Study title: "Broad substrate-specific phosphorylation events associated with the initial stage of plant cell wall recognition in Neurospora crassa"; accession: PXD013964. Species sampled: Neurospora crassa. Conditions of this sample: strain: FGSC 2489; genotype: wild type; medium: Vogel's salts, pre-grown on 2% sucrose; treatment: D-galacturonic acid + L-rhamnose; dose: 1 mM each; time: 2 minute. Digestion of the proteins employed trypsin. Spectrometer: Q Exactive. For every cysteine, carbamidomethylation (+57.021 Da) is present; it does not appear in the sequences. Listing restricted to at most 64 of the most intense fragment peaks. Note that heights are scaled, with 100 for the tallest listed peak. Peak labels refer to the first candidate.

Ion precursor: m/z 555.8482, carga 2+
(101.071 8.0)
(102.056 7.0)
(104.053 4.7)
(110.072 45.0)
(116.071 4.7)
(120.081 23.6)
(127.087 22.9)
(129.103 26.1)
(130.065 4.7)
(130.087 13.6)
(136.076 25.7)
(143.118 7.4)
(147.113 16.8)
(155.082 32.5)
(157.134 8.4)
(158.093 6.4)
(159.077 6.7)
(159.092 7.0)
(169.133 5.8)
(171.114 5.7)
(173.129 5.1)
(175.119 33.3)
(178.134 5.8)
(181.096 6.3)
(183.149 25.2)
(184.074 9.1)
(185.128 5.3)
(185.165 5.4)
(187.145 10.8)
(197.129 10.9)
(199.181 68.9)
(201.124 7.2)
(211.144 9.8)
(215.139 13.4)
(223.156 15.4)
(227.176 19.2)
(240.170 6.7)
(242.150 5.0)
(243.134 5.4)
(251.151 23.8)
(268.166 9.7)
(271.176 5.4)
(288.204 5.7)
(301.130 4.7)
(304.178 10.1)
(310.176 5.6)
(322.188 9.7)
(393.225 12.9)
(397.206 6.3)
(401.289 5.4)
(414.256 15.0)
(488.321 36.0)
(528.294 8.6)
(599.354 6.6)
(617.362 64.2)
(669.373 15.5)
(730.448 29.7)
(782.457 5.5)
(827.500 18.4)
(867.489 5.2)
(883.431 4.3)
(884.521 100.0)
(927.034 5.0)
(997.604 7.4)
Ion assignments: 175.12: y1 +R; 288.20: y2 +L; 401.29: y3 +I; 488.32: y4 +S; 617.36: y5 +E; 730.45: y6 +I; 827.50: y7 +P; 414.26: y7^2; 884.52: y8 +G; 997.60: y9 +L; 227.18: b2 +LL; 158.09: y1-NH3; 271.18: y2-NH3; 599.35: y5-H2O; 867.49: y8-NH3; 199.18: a2; 127.09: int. GP-CO; 143.12: int. LG-CO; 155.08: int. GP; 171.11: int. LG; 173.13: int. SI-CO; 183.15: int. PI-CO; 201.12: int. SI; 211.14: int. PI; 215.14: int. IE-CO; 243.13: int. IE; 268.17: int. LGP; 397.21: int. GPIE; 102.06: imm(E)
Best hit: LLGPIESILR
Reliability: 99%
Calculated monoisotopic mass: 1109.6808 Da
Share of listed intensity explained: 60%
Cleavages seen: 9 of 9
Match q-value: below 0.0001
Organism: Neurospora crassa